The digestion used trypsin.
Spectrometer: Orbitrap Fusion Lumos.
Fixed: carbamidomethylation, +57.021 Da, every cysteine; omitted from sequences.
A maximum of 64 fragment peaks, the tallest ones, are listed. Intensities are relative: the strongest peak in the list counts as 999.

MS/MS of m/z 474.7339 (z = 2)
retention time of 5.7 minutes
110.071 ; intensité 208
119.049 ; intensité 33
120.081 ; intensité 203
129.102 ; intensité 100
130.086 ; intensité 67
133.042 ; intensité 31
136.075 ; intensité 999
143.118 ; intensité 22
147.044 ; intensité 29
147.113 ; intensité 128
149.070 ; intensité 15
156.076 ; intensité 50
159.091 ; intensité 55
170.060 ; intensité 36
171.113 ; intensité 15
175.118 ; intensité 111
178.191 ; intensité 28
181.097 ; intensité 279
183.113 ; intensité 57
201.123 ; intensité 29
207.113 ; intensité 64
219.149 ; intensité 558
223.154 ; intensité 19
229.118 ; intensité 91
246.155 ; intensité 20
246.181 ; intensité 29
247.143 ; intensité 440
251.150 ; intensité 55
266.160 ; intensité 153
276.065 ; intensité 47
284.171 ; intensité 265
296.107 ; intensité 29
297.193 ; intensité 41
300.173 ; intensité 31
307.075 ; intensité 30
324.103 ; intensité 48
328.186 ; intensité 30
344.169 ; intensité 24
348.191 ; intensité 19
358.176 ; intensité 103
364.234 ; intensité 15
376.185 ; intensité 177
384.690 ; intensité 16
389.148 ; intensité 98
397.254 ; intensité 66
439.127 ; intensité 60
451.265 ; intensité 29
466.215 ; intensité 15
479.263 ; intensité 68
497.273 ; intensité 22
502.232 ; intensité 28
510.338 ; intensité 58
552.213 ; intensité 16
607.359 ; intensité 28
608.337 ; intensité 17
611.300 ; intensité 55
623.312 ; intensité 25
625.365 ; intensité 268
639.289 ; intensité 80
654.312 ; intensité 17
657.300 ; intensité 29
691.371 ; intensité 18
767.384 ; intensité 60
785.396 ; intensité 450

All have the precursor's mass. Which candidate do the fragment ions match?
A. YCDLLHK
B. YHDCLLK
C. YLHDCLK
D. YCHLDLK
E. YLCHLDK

The peptide is YCDLLHK (A). Count of matched b and y ions: 9 for A, 2 for B, 2 for C, 4 for D and 3 for E.

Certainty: 0.99
Assigned peaks: {"110.071": "immonium H", "129.102": "y1-H2O+", "130.086": "y1-NH3+", "133.042": "immonium C(cam)", "136.075": "immonium Y", "147.113": "y1+", "201.123": "int DL-CO", "223.154": "int LH-CO", "229.118": "int DL", "251.150": "int LH", "266.160": "y2-H2O+", "276.065": "int CD", "284.171": "y2+", "296.107": "a2+", "324.103": "b2+", "364.234": "int LLH", "384.690": "y6-NH3++", "389.148": "int CDL", "397.254": "y3+", "439.127": "b3+", "466.215": "precursor-NH3++", "479.263": "int DLLH", "502.232": "int CDLL", "510.338": "y4+", "552.213": "b4+", "607.359": "y5-H2O+", "608.337": "y5-NH3+", "625.365": "y5+", "767.384": "y6-H2O+", "785.396": "y6+"}